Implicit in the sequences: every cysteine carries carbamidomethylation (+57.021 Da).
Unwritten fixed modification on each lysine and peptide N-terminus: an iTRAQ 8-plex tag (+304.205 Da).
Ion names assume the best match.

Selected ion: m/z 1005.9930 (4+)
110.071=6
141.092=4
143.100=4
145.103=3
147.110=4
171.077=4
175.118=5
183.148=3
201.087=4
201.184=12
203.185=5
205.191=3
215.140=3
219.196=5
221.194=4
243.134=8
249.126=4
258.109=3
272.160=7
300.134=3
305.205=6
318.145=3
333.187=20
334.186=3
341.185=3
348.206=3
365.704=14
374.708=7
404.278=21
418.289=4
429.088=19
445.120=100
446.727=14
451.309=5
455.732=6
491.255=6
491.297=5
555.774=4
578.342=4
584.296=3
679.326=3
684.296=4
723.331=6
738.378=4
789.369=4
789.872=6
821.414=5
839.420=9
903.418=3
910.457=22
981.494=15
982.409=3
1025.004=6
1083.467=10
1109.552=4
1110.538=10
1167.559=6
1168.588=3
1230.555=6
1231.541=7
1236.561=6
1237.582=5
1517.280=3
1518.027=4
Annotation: b6+ at 910.46, b1+ at 404.28, y3+ at 333.19, b7+ at 981.49, y10+ at 1083.47, b8+ at 1110.54, b5+ at 839.42, y11+ isotope at 1231.54, int(LTG) at 272.16, y14++ isotope at 789.87, y7+ at 723.33, b10-H2O+ at 1236.56, Imm-H at 110.07, b9+ at 1167.56, y11+ at 1230.56, b5-H2O+ at 821.41, y1+ at 175.12, b10-H2O+ isotope at 1237.58, b4+ at 738.38, b3+ at 578.34, y12++ at 684.30, y14++ at 789.37, y20++ at 1109.55, y9+ at 982.41, y3+ isotope at 334.19, int(AEG) at 258.11, y16++ at 903.42, int(PLH) at 348.21
Putative IDs:
1. VSSCTAAEGSFTSLTGLLEVEPLHFTCVSTSDGTR, probability 0.99
Modifications: only the fixed ones | Elemental formula: C164[13C]7H274N45[15N]O61S2 | Monoisotopic mass: 4019.9399 Da | Matched intensity: 42% | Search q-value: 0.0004 | Measured neutral mass: 4019.943 Da

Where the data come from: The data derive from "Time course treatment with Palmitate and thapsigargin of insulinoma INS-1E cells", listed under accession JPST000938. Material from Rattus rattus was analysed. The sample: material: INS-1E insulinoma cells; strain: INS-1E. The enzyme used for digestion was trypsin. Fragmentation was carried out by HCD, with LTQ Orbitrap Velos as the instrument.